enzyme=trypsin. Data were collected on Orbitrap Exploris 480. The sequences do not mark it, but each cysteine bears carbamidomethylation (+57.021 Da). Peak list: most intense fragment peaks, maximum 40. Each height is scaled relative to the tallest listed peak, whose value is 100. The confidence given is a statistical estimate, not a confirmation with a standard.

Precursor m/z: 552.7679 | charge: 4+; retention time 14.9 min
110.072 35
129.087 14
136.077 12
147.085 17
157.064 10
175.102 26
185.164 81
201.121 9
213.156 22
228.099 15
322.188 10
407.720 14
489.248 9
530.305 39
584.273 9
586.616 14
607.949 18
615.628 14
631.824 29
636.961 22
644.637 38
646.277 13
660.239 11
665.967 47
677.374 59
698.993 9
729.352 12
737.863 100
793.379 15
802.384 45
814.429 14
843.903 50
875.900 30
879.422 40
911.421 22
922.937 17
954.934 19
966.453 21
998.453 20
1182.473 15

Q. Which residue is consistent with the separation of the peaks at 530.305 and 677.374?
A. It works out to 147.069, which fits phenylalanine (F) (residue mass 147.068).

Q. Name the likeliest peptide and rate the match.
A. IVSSAM[Oxidation]EPDREYHFGQAVR, probability 99%

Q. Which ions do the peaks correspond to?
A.
110.072  imm(H)
136.077  imm(Y)
185.164  a2
407.720  y7²⁺
489.248  y8²⁺
530.305  y5
584.273  y14³⁺
607.949  y15³⁺
631.824  y10²⁺
636.961  y16³⁺
665.967  y17³⁺
677.374  y6
698.993  y18³⁺
729.352  y12-NH3²⁺
737.863  y12²⁺
793.379  y13-H2O²⁺
802.384  y13²⁺
814.429  y7
843.903  y14-CH4SO²⁺
875.900  y14²⁺
879.422  y15-CH4SO²⁺
911.421  y15²⁺
922.937  y16-CH4SO²⁺
954.934  y16²⁺
966.453  y17-CH4SO²⁺
998.453  y17²⁺

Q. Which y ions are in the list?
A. y5, y6, y7, y8, y10, y12, y13, y14, y15, y16, y17 and y18.